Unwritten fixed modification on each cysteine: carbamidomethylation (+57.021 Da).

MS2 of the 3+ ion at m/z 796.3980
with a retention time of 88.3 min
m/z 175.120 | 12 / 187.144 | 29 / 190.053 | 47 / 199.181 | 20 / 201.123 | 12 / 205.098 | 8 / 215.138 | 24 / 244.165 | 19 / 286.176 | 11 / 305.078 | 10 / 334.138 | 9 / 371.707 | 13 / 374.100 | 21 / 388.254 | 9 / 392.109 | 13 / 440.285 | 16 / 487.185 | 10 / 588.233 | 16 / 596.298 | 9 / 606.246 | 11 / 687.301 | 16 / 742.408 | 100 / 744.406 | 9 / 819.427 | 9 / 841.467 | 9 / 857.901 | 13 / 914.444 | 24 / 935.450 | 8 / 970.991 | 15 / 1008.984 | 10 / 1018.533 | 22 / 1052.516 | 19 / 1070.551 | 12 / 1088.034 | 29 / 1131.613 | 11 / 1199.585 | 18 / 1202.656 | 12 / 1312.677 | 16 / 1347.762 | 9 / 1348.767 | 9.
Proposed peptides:
  (ac)-M(ox)DSLTVEQILEDNVPEQQLK [0.90]
Modified residues: acetylation on the N-terminus and oxidation on M1 | Theoretical neutral mass: 2386.1574 Da | Precursor error: +6.2 ppm | Explained intensity: 57% | Backbone bonds with an ion: 10 of 19 | Protein's organism: Nasonia vitripennis
Peak identities: 388.254 [y3] | 742.408 [y6] | 371.707 [y6++] | 841.467 [y7] | 1070.551 [y9] | 1199.585 [y10] | 1312.677 [y11] | 190.053 [b1] | 305.078 [b2] | 392.109 [b3] | 606.246 [b5] | 374.100 [b3-H2O] | 487.185 [b4-H2O] | 588.233 [b5-H2O] | 687.301 [b6-H2O] | 187.144 [int(LT-CO)] | 201.123 [int(SL)] | 215.138 [int(LT)] | 596.298 [int(PEQQL)]

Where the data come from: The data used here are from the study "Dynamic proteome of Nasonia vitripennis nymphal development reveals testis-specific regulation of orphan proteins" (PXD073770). The sample was taken from Nasonia vitripennis. Proteins were digested with trypsin. Acquisition was done on Q Exactive HF.